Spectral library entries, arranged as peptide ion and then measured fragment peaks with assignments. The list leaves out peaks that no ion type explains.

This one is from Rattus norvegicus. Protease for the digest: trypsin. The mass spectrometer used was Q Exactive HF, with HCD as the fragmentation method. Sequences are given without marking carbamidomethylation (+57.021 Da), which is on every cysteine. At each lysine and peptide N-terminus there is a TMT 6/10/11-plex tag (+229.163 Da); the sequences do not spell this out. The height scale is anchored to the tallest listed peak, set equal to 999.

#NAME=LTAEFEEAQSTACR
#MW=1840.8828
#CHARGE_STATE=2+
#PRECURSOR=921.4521
mass & height & label \\
175.12 & 364 & y1 \\
230.17 & 999 & whole tag \\
315.26 & 334 & a1 \\
318.12 & 182 & y2-NH3 \\
343.25 & 714 & b1 \\
444.30 & 329 & b2 \\
515.34 & 221 & b3 \\
594.27 & 120 & y5 \\
644.38 & 463 & b4 \\
791.45 & 154 & b5 \\
793.36 & 288 & y7 \\
912.45 & 362 & precursor-H2O^2+ \\
912.95 & 479 & precursor-H2O^2+ 13C \\
1049.54 & 306 & b7 \\
1051.44 & 138 & y9 \\
1120.57 & 162 & b8 \\
1198.51 & 256 & y10 \\
1248.63 & 129 & b9 \\
1327.56 & 145 & y11 \\
1398.60 & 214 & y12 \\
1499.65 & 455 & y13 \\
Reliability: 99%

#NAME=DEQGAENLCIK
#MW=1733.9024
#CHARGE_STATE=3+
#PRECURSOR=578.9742
mass & height & label \\
230.17 & 999 & whole tag \\
376.28 & 986 & y1 \\
446.25 & 751 & a2 \\
489.36 & 467 & y2 \\
602.30 & 139 & b3 \\
649.39 & 422 & y3 \\
659.32 & 241 & b4 \\
730.36 & 278 & b5 \\
859.40 & 214 & b6 \\
973.44 & 233 & b7 \\
Reliability: 99%

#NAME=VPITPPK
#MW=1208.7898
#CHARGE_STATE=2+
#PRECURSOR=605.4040
mass & height & label \\
230.17 & 990 & whole tag \\
301.24 & 519 & a1 \\
329.24 & 999 & b1 \\
376.28 & 651 & y1 \\
473.33 & 230 & y2 \\
539.37 & 61 & b3 \\
570.38 & 633 & y3 \\
640.42 & 95 & b4 \\
671.43 & 203 & y4 \\
881.57 & 594 & y6 \\
Reliability: 95%

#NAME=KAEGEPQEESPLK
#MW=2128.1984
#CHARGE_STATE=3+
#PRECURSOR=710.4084
mass & height & label \\
226.12 & 207 & internal-PQ \\
230.17 & 419 & whole tag \\
293.71 & 187 & y3^2+ \\
376.28 & 410 & y1 \\
394.26 & 180 & b3^2+ \\
487.29 & 804 & b5^2+ \\
489.36 & 163 & y2 \\
535.82 & 164 & b6^2+ \\
578.82 & 281 & y8^2+ \\
586.42 & 999 & y3 \\
599.85 & 524 & b7^2+ \\
664.37 & 494 & b8^2+ \\
673.45 & 587 & y4 \\
704.40 & 269 & precursor-H2O^3+ \\
728.89 & 543 & b9^2+ \\
772.40 & 495 & b10^2+ \\
802.49 & 396 & y5 \\
931.53 & 360 & y6 \\
973.57 & 620 & b5 \\
1156.64 & 256 & y8 \\
Reliability: 99%